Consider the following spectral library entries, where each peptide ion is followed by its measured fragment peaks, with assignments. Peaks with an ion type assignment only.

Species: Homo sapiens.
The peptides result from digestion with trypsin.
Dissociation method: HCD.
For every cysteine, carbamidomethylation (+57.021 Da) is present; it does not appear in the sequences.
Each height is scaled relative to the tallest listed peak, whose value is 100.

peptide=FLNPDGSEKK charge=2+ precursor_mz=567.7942
102.055	6	Imm-E
120.081	100	Imm-F
129.102	59	y1-H2O+
130.087	13	y1-NH3+
147.113	19	y1+
228.135	8	LN internal
233.165	93	a2+
261.160	42	b2+
275.208	9	y2+
375.204	11	b3+
380.695	19	y7++
429.205	7	y8-NH3++
437.717	13	y8++
486.181	6	PDGSE internal
548.305	21	y5+
614.276	11	PDGSEK internal
663.329	7	y6+
742.378	9	y7-H2O+
760.383	73	y7+
857.407	10	y8-NH3+
874.426	40	y8+
987.507	5	y9+
P(correct): 0.99

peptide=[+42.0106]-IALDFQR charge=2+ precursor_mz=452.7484
120.081	5	Imm-F
128.107	69	a1+
156.102	32	b1+
157.134	27	AL-CO internal
175.119	12	y1+
185.129	10	AL internal
227.139	28	b2+
228.140	2	b2+ isotope
229.118	2	LD internal
276.133	2	FQ internal
286.151	5	y2-NH3+
300.156	9	ALD internal
303.178	3	y2+
339.683	2	y5++
391.160	1	DFQ internal
433.218	2	y3-NH3+
443.740	2	prec-H2O++
450.246	59	y3+
547.262	4	y4-H2O+
548.247	5	y4-NH3+
565.273	99	y4+
678.356	47	y5+
731.387	1	y6-H2O+
749.393	100	y6+
P(correct): 0.99

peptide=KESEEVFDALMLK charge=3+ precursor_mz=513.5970
120.081	100	Imm-F
129.102	10	y1-H2O+
130.086	5	y1-NH3+
147.113	12	y1+
159.076	3	DA-CO internal
185.128	3	AL internal
187.071	4	DA internal
217.081	3	ES internal
217.137	5	LM-CO internal
235.107	7	FD-CO internal
240.134	6	b2-H2O+
241.081	2	EE-H2O internal
242.186	3	y2-H2O+
245.133	5	LM internal
258.144	9	b2+
259.092	2	EE internal
260.196	23	y2+
263.102	20	FD internal
300.155	20	DAL internal
316.168	7	ALM internal
328.113	3	ESE-H2O internal
334.139	10	FDA internal
345.176	3	b3+
346.124	9	ESE internal
391.236	24	y3+
419.229	11	y7++
431.195	14	DALM internal
445.192	6	SEEV internal
447.224	5	FDAL internal
456.208	6	b4-H2O+
474.219	13	b4+
475.164	3	ESEE internal
504.321	20	y4+
575.267	6	a5+
575.357	44	y5+
585.251	15	b5-H2O+
603.261	79	b5+
672.375	3	y6-H2O+
674.335	13	a6+
684.319	14	b6-H2O+
690.384	80	y6+
702.329	70	b6+
819.442	3	y7-H2O+
837.452	57	y7+
849.393	3	b7+
964.423	6	b8+
1035.466	4	b9+
P(correct): 0.98